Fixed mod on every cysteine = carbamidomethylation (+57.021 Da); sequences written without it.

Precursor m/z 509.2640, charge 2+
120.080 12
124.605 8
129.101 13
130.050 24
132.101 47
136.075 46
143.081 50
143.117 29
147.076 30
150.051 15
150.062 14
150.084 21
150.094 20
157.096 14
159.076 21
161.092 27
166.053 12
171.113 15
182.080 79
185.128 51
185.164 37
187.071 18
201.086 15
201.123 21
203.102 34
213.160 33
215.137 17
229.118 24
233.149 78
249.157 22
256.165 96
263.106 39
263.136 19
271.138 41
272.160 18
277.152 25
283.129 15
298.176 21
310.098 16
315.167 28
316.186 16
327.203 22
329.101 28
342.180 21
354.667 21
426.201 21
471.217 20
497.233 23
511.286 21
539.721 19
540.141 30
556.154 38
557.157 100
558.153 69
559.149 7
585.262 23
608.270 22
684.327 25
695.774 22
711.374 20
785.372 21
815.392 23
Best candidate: AAQAEGGVTTL (high, 99%)
Intensity explained: 22%
Bond coverage: 8 of 10
Neutral mass: 1016.513 Da
Fragment ions:
132.101: y1
143.081: b2
215.137: y2-H2O
233.149: y2
271.138: b3
315.167: int GGVT
316.186: y3-H2O
342.180: b4
471.217: b5
585.262: b7
684.327: b8
785.372: b9

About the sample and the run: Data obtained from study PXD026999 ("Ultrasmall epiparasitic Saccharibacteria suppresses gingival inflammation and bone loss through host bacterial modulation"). The biological material was derived from Schaalia odontolytica. Sample conditions: material: cell wall; medium: brain heart infusion (BHI) broth; time: 24 h growth; extract: mutanolysin-released cell wall proteins. Peptides were produced with trypsin as the protease. Run on Orbitrap Fusion.